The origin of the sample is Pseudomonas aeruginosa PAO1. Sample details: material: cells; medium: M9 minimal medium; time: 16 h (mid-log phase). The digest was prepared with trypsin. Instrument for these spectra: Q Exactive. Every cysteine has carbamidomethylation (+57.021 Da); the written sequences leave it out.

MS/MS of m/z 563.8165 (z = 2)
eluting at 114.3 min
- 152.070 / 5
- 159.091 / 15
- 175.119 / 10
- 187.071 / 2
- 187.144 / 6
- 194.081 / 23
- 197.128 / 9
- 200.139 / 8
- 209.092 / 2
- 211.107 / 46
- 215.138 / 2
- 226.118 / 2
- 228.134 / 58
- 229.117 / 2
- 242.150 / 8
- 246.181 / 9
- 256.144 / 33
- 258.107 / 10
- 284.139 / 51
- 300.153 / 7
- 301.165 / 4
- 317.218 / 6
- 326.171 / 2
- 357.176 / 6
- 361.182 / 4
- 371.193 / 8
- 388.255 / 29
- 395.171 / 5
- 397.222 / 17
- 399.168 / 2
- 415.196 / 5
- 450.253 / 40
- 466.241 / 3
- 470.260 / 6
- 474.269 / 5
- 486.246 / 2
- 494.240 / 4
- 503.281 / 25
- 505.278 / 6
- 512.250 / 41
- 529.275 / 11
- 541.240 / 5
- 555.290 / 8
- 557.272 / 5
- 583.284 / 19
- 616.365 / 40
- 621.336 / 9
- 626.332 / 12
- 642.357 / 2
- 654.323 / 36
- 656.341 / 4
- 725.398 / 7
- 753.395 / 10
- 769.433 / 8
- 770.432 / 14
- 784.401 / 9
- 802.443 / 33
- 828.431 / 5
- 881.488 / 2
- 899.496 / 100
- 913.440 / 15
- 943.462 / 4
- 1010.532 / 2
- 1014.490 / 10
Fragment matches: {"246.181": "y2 +VK", "317.218": "y3 +A", "388.255": "y4 +A", "503.281": "y5 +D", "616.365": "y6 +L", "802.443": "y7 +W", "899.496": "y8 +P", "450.253": "y8²⁺", "228.134": "b2 +VQ", "881.488": "y8-H2O", "1010.532": "y9-NH3", "505.278": "y9-H2O²⁺", "211.107": "b2-NH3", "494.240": "b4-NH3", "200.139": "a2", "187.071": "int DA", "226.118": "int QP", "229.117": "int LD", "242.150": "int AAV", "256.144": "int PW-CO", "258.107": "int DAA", "284.139": "int PW", "300.153": "int LDA", "357.176": "int DAAV", "371.193": "int LDAA", "397.222": "int PWL", "415.196": "int WLD", "512.250": "int PWLD", "583.284": "int PWLDA", "654.323": "int PWLDAA", "159.091": "imm. W"}
ID: VQPWLDAAVK [99%]
Modifications: none
Calculated mass: 1125.6182 Da
Cleavages seen: 7 of 9
Organism: Pseudomonas aeruginosa
Order not fixed by the main ion series: V1-Q2, V9-K10